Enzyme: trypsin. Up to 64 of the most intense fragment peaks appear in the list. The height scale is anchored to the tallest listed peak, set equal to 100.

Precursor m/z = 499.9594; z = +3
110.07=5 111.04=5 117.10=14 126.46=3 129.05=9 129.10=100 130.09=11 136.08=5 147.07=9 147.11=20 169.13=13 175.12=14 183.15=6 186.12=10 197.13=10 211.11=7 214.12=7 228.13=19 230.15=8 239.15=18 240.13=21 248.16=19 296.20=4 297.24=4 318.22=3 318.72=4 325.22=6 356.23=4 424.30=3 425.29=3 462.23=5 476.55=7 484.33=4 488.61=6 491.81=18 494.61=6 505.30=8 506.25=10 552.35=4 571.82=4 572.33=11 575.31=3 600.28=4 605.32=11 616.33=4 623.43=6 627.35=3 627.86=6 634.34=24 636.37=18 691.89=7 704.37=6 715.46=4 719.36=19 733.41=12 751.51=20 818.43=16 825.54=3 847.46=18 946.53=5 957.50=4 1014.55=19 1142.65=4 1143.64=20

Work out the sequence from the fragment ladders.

In neutral form, the 3+ precursor at m/z 499.9594 has a mass of 1496.856 Da.

The y ions, taken from the C-terminus, build up from water plus a proton (19.018):
y1 147.11: +128.09 = K
y2 248.16: +101.05 = T
y4 506.25: +258.09 = a mass that would fit E + E
y5 605.32: +99.07 = V
y6 719.36: +114.04 = N
y7 818.43: +99.07 = V
y9 1014.55: +196.12 = a mass that would fit P + V
y10 1142.65: +128.10 = K
Spacing between the final y ion and MH+: 355.21 = a gap (residues unknown)

b series read N-terminus first; origin at a proton (1.007):
b(n) 356.23: +355.22 = a gap (residues unknown)
b(n) 484.33: +128.10 = K

From these steps alone: (355.22 Da)K(196.12 Da)VNV(258.09 Da)TK.

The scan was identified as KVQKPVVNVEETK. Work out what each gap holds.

The gap of 355.22 is KVQ, calculated 355.222.
The gap of 196.12 is PV, calculated 196.121.
The gap of 258.09 is EE, calculated 258.085.
Calculated mass 1496.856 Da; observed 1496.856 Da.

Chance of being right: 99%
Annotation:
mz,ion
129.10,y1-H2O
147.11,y1
1014.55,y9
719.36,y6
248.16,y2
818.43,y7
605.32,y5
130.09,y1-NH3
506.25,y4
230.15,y2-H2O
325.22,KPV internal
1142.65,y10
484.33,b4
356.23,b3
296.20,PVV internal
571.82,y10^2